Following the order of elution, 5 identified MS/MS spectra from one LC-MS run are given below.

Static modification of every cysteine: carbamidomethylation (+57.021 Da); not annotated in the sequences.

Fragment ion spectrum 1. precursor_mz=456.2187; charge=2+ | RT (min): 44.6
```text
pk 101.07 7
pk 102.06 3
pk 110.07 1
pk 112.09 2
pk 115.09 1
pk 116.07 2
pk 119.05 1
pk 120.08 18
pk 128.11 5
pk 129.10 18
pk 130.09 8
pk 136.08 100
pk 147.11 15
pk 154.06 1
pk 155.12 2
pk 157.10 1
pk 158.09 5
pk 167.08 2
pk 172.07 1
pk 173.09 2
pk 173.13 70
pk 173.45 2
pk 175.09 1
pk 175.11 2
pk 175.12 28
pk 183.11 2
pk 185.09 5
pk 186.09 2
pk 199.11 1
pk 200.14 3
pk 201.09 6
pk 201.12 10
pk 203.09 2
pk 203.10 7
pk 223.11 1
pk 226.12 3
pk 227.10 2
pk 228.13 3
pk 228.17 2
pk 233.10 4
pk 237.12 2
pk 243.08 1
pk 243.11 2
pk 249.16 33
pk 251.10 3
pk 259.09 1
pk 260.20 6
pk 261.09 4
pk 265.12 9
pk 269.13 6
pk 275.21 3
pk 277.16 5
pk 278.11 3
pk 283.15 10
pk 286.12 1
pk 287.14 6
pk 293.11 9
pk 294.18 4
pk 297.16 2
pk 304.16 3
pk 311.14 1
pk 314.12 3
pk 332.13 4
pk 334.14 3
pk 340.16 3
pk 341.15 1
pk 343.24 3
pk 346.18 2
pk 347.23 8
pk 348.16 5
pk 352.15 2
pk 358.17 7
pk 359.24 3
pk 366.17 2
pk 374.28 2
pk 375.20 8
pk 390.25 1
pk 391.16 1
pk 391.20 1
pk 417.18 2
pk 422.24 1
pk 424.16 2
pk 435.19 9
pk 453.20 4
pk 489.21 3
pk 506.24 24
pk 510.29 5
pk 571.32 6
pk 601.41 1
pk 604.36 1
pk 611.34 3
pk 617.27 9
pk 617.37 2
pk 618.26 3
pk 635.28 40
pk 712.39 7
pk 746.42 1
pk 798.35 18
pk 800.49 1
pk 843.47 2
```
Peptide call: LYEMAER
Match probability: 99%
Other possibilities: none
Modifications: none; Matched intensity: 51%; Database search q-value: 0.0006
Matched peaks: y1 (175.12); y2 (304.16); y3 (375.20); y4 (506.24); y5 (635.28); y6 (798.35); b2 (277.16); y1-NH3 (158.09); y2-NH3 (287.14); y3-NH3 (358.17); y4-NH3 (489.21); y5-H2O (617.27); y6-NH3++ (391.16); a2 (249.16); internal-AE-CO (173.09); internal-MA-CO (175.09); internal-AE (201.09); internal-MA (203.09); internal-EM-CO (233.10); internal-EM-H2O (243.08); internal-EM (261.09); internal-YE-CO (265.12); internal-YE (293.11); internal-EMA-H2O (314.12); internal-EMA (332.13); internal-YEM (424.16); imm. E (102.06); imm. R-NH3 (112.09); imm. Y (136.08)
Probable co-eluting peptide: TVTTYSIK [z=2] - y1 (147.11); b2 (201.12); y2 (260.20); y3 (347.23); y4 (510.29); y5 (611.34); y6 (712.39)

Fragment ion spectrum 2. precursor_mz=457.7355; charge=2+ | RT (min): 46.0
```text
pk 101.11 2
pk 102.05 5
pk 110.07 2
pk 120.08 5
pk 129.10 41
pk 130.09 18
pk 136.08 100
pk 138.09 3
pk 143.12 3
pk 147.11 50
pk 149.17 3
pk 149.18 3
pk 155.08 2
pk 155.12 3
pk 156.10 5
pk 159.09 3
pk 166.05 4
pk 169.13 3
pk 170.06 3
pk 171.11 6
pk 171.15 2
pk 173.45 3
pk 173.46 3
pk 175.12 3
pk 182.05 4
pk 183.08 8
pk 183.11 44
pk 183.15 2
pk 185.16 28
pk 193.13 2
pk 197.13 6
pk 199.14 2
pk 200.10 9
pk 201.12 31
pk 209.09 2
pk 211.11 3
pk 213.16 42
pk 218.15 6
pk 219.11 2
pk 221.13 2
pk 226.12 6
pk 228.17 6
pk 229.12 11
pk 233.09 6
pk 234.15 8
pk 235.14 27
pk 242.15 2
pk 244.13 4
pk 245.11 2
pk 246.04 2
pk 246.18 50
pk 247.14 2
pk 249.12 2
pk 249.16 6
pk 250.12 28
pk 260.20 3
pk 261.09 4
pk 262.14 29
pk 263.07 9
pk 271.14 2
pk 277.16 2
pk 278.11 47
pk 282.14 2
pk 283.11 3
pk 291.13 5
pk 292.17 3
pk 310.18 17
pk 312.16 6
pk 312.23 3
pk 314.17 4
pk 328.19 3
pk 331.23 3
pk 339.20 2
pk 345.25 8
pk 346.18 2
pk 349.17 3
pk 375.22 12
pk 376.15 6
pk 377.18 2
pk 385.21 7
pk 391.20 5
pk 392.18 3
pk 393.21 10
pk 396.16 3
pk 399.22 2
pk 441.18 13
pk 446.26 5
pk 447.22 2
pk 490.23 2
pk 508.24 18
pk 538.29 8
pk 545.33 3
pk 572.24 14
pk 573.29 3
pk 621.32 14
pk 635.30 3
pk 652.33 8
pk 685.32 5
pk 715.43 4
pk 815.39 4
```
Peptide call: VYNYIDK
Match probability: 95%
Other possibilities: none
Modifications: none; Matched intensity: 35%; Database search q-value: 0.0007
Matched peaks: y1 (147.11); y2 (262.14); y3 (375.22); y4 (538.29); y5 (652.33); y6 (815.39); b3 (377.18); y1-H2O (129.10); y1-NH3 (130.09); y2-H2O (244.13); y2-NH3 (245.11); y5-NH3 (635.30); a2 (235.14); internal-NYI (391.20); internal-YID (392.18); internal-YNY (441.18); imm. K (101.11); imm. Y (136.08)
Probable co-eluting peptide: AQAVVDIAK [z=2] - b2 (200.10); y2 (218.15); b3 (271.14); y3 (331.23); y4 (446.26); y5 (545.33); y7 (715.43)

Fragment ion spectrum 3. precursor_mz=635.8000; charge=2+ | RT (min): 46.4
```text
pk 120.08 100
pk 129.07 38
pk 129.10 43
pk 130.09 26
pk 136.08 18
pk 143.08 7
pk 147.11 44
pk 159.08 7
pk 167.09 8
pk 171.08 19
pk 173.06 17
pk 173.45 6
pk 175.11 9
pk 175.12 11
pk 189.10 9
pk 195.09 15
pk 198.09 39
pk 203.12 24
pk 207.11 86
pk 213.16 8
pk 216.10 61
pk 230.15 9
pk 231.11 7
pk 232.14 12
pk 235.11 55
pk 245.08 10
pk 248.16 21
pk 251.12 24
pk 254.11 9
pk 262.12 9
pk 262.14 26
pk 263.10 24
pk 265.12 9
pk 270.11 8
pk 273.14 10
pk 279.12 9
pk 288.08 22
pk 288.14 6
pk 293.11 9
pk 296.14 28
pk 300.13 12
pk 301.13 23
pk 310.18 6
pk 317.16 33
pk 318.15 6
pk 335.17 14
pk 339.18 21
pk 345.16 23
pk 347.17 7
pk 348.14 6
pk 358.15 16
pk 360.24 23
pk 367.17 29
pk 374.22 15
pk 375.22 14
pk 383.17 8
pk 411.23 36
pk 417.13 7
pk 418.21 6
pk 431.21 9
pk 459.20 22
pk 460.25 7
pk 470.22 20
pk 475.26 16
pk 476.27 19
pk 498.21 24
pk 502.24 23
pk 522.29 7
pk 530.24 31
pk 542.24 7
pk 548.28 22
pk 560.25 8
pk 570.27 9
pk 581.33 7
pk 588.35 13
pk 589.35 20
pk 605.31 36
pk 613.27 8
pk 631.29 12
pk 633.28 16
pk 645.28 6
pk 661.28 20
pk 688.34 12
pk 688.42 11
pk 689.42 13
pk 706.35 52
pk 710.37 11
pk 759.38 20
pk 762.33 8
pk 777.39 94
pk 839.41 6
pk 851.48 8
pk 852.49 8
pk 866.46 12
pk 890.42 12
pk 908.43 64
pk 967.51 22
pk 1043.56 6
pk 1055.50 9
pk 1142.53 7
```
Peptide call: GASFMATGHYTK
Match probability: 99%
Other possibilities: none
Modifications: none; Matched intensity: 45%; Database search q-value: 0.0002
Matched peaks: y1 (147.11); y2 (248.16); y3 (411.23); y4 (548.28); y5 (605.31); y6 (706.35); y7 (777.39); y8 (908.43); y9 (1055.50); y10 (1142.53); b2 (129.07); b3 (216.10); y1-H2O (129.10); y1-NH3 (130.09); y2-H2O (230.15); y6-H2O (688.34); y7-H2O (759.38); y8-H2O (890.42); b3-H2O (198.09); b4-H2O (345.16); internal-TGH (296.14); internal-GHY (358.15); internal-ATGH (367.17); internal-TGHY (459.20); imm. F (120.08); imm. Y (136.08)

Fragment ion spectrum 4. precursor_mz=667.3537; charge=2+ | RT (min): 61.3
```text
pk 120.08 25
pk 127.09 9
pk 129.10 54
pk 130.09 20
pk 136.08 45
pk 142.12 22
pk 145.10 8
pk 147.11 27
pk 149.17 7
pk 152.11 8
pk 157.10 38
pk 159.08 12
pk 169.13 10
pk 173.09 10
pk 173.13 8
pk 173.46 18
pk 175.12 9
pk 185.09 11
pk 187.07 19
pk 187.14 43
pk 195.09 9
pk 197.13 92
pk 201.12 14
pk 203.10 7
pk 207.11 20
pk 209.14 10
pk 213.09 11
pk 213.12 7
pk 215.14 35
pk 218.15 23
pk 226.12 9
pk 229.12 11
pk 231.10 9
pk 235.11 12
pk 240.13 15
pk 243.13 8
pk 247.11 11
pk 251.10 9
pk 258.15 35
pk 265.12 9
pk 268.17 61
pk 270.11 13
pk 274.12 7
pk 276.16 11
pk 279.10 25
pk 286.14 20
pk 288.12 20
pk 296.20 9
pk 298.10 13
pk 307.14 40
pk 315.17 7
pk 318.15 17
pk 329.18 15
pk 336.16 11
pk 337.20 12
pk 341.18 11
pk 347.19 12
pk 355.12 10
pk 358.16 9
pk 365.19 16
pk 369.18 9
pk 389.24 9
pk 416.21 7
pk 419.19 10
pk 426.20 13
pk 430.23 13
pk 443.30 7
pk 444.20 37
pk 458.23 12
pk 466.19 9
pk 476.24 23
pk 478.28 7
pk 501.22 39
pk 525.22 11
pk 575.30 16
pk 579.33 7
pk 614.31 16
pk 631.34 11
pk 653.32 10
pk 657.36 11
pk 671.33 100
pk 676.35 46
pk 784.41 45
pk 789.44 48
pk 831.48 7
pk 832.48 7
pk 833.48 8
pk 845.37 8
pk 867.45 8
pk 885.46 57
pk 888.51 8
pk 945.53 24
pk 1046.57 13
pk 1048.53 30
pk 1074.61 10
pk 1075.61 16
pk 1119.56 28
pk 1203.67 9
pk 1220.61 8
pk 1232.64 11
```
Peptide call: LTAYTIGLGHCK
Match probability: 99%
Other possibilities: none
Modifications: only the fixed ones; Matched intensity: 46%; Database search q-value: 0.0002
Matched peaks: y1 (147.11); y2 (307.14); y3 (444.20); y4 (501.22); y5 (614.31); y6 (671.33); y7 (784.41); y8 (885.46); y9 (1048.53); y10 (1119.56); y11 (1220.61); b2 (215.14); b8 (833.48); y1-H2O (129.10); y1-NH3 (130.09); y8-H2O (867.45); b2-H2O (197.13); b3-H2O (268.17); a2 (187.14); internal-TAY-H2O (318.15); internal-TAY (336.16); internal-GHC (355.12); internal-GLGH (365.19); imm. Y (136.08)
Probable co-eluting peptide: VGETGVITVEEAK [z=2] - b2 (157.10); y2 (218.15); b3 (286.14); y3 (347.19); y4 (476.24); y5 (575.30); y6 (676.35); y7 (789.44); y8 (888.51); y9 (945.53); y10 (1046.57); y12 (1232.64)

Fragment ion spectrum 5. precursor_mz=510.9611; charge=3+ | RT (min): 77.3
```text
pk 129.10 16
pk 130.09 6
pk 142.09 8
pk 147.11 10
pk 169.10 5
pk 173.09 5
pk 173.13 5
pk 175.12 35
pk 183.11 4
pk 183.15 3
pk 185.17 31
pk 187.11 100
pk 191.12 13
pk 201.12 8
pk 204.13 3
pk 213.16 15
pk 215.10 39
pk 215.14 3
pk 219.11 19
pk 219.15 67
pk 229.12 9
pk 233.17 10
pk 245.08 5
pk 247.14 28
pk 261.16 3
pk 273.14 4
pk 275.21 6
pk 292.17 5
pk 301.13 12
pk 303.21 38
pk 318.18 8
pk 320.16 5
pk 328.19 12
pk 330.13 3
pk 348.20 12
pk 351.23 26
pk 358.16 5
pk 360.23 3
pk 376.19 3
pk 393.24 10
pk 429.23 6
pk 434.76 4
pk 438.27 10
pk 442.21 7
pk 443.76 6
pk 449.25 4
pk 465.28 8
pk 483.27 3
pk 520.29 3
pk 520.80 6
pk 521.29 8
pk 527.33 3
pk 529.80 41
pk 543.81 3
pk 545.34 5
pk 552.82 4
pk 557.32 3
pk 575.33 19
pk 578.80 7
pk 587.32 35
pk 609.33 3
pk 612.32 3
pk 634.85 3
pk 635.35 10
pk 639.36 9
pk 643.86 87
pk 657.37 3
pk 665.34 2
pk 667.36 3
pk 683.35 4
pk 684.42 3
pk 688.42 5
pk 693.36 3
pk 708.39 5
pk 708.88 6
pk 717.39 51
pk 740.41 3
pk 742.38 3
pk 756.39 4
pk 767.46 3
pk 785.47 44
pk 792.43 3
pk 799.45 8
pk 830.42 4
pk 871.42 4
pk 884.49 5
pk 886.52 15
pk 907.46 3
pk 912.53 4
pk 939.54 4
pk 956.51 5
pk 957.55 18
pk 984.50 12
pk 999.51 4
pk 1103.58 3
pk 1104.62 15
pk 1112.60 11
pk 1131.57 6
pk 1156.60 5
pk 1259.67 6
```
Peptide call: DVIVFATPLHYKK
Match probability: 99%
Other possibilities: none
Modifications: none; Matched intensity: 33%; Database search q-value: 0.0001
Matched peaks: y1 (147.11); y2 (275.21); y3 (438.27); y4 (575.33); y5 (688.42); y6 (785.47); y6++ (393.24); y7 (886.52); y7++ (443.76); y8 (957.55); y9 (1104.62); y9++ (552.82); b2 (215.10); b3 (328.19); y1-H2O (129.10); y1-NH3 (130.09); y4-H2O (557.32); y7-H2O++ (434.76); y8-H2O (939.54); y9-H2O++ (543.81); a2 (187.11); internal-FAT (320.16); internal-PLH (348.20); internal-IVF (360.23); internal-HYK (429.23); internal-TPLH (449.25); internal-PLHYK (639.36)
Probable co-eluting peptide: IDVDFINGK [z=2] - y2 (204.13); b2 (229.12); y3 (318.18); y6 (693.36); y7 (792.43); y8 (907.46)

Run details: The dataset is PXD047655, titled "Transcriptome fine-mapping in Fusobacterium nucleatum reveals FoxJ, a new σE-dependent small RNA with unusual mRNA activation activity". Material from Fusobacterium nucleatum subsp. nucleatum ATCC 23726 was analysed. Sample conditions: strain: ATCC 23726; material: cells; genome: NZ_CP028109.1. Cleaved with trypsin. Fragmentation was carried out by HCD, with Orbitrap Fusion as the instrument.